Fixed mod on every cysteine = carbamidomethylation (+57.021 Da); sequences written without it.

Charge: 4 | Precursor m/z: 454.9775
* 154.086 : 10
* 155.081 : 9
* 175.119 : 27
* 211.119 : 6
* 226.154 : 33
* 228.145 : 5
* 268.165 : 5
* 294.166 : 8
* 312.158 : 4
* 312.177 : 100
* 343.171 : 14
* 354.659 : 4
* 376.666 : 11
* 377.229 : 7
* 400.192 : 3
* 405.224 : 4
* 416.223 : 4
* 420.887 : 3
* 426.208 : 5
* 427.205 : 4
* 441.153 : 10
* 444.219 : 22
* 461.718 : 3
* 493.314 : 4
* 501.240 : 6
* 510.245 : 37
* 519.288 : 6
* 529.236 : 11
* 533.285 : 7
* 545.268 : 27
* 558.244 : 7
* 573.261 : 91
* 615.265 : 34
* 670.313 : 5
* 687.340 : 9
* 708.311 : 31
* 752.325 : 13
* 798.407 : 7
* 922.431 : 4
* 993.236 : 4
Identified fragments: 155.081 is int. PG, 175.119 is y1, 211.119 is b2-NH3, 226.154 is int. PK, 228.145 is b2, 268.165 is int. PGL, 294.166 is y2-H2O, 312.177 is y2, 343.171 is b3, 376.666 is y6++, 405.224 is int. PGLH, 416.223 is a4, 426.208 is b4-H2O, 427.205 is y3, 441.153 is int. HGMD, 444.219 is b4, 461.718 is y8++, 493.314 is int. PKPGL, 501.240 is y9-H2O++, 510.245 is y9++, 533.285 is b10++, 545.268 is a5, 558.244 is y4, 573.261 is b5, 615.265 is y5, 670.313 is b6, 687.340 is y12++, 752.325 is y6, 798.407 is b7, 922.431 is y8
Peptide candidates:
  ARDTEPKPGLHGMDHR	very high
PTMs: none
Elemental formula: C75H121N27O24S
Backbone bonds with an ion: 13 of 15
Protein: IQ motif and SEC7 domain-containing protein 1 (Iqsec1, Q8R0S2)
Position in protein: 274-289
Protein's organism: Mus musculus

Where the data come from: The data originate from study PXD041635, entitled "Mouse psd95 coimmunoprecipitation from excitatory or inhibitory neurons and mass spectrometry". This sample is of Mus musculus origin. Sample conditions: genotype: PSD95-GFP knock-in, Cre in vGAT inhibitory neurons; neuron type: inhibitory; extract: GFP nanobody pull-down of PSD95 complexes. The enzyme used for digestion was trypsin. Fragmentation was carried out by HCD, with LTQ as the instrument.